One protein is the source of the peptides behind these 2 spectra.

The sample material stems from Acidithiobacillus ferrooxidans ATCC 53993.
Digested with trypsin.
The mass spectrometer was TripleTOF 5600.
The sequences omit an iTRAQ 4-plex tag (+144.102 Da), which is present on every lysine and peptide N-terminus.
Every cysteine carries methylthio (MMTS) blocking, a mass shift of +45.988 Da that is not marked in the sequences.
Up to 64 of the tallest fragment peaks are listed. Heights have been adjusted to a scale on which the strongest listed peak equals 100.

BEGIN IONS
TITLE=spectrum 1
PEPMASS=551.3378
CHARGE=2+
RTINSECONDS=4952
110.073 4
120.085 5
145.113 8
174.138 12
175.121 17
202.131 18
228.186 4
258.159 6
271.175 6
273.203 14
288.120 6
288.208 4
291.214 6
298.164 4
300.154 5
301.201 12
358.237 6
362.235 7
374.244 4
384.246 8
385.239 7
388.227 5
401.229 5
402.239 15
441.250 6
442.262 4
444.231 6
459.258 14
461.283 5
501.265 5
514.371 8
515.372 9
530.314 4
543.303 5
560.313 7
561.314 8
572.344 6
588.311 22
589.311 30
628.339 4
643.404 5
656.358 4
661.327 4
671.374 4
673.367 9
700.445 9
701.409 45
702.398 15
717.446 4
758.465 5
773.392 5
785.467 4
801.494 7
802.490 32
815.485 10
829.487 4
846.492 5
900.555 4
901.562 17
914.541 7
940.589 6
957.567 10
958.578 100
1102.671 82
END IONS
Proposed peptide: GVTGELLLR
Probability: 0.99
Alternatives: none in contention
Peak identities: b5 = 588.311; b1 = 202.131; y1 = 175.121; b3 = 402.239; a2 = 273.203; a1 = 174.138; b2 = 301.201; y6 = 700.445; y4 = 514.371; y7 = 801.494; y2-17 = 271.175; b4-18 = 441.250; TGE internal = 288.120; y5 = 643.404; GEL internal = 300.154; y8-17(2+) = 442.262; y8 = 900.555; y2 = 288.208

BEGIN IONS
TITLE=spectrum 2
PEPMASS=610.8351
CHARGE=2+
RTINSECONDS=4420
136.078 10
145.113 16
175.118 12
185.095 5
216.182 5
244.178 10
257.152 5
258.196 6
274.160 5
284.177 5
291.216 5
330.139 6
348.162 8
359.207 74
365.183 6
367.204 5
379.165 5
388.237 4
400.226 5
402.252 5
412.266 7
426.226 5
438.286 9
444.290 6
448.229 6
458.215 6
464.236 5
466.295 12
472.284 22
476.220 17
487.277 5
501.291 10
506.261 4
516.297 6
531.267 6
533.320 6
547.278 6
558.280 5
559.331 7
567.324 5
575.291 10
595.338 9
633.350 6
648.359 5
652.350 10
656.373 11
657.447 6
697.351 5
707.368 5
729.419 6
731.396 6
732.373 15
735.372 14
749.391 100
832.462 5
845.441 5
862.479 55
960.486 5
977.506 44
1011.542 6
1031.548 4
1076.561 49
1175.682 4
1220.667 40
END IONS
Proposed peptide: VDIPSYQVR
Probability: 0.99
Alternatives: none in contention
Peak identities: y6 = 749.391; b2 = 359.207; y7 = 862.479; y8 = 977.506; b3 = 472.284; y6-17 = 732.373; y1 = 175.118; b5 = 656.373; b1 = 244.178; immonium Y = 136.078; y5 = 652.350; y6-18 = 731.396; a3 = 444.290; y8-17 = 960.486; y3 = 402.252; a1 = 216.182; y7-17 = 845.441

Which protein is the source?
Small ribosomal subunit protein uS4 (rpsD, B5EM98).

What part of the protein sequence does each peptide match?
GVTGELLLR (86-94), VDIPSYQVR (132-140).

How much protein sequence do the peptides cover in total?
18 of 208 residues covered (9%).